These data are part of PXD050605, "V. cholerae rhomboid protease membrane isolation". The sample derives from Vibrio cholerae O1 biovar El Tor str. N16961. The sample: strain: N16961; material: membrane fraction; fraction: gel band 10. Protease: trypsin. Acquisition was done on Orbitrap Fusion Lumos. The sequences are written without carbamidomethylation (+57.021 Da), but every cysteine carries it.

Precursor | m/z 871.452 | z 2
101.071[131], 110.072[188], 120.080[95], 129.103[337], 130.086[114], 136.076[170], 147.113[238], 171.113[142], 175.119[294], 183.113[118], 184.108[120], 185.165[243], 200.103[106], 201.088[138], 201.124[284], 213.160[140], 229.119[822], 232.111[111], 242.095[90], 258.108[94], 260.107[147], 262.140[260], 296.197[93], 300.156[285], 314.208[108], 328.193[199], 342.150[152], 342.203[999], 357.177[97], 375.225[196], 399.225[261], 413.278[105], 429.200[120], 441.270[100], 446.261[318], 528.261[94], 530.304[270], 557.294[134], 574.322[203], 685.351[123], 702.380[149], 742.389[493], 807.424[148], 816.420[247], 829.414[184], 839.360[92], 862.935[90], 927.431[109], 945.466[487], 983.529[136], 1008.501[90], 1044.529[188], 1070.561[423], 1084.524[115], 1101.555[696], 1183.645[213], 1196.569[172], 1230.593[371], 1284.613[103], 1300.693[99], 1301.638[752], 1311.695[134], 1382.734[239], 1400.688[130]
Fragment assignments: {"y1 +K": 147.113, "y2 +D": 262.140, "y3 +L": 375.225, "y4 +A": 446.261, "y5 +Q": 574.322, "y6 +Q": 702.380, "y7 +N": 816.420, "y8 +E": 945.466, "y9 +V": 1044.529, "y10 +G": 1101.555, "y11 +E": 1230.593, "y12 +A": 1301.638, "y13 +V": 1400.688, "b2 +LD": 229.119, "b3 +L": 342.203, "b4 +V": 441.270, "y1-H2O": 129.103, "y1-NH3": 130.086, "y5-NH3": 557.294, "y6-NH3": 685.351, "y10-NH3": 1084.524, "y12-NH3": 1284.613, "a2": 201.124, "a3": 314.208, "a4": 413.278, "prec-NH3++": 862.935, "internal VA": 171.113, "internal LV-CO": 185.165, "internal QA": 200.103, "internal AE": 201.088, "internal LV": 213.160, "internal AEG": 258.108, "internal VAE": 300.156, "internal VAEG": 357.177, "internal DLVA": 399.225, "imm. Q": 101.071}
Interpretation: LDLVAEGVENQQALDK 99%
Formula: C74H124N20O28; Cleavages seen: 14 of 15; Taxon: Vibrio cholerae; Observed mass: 1740.889 Da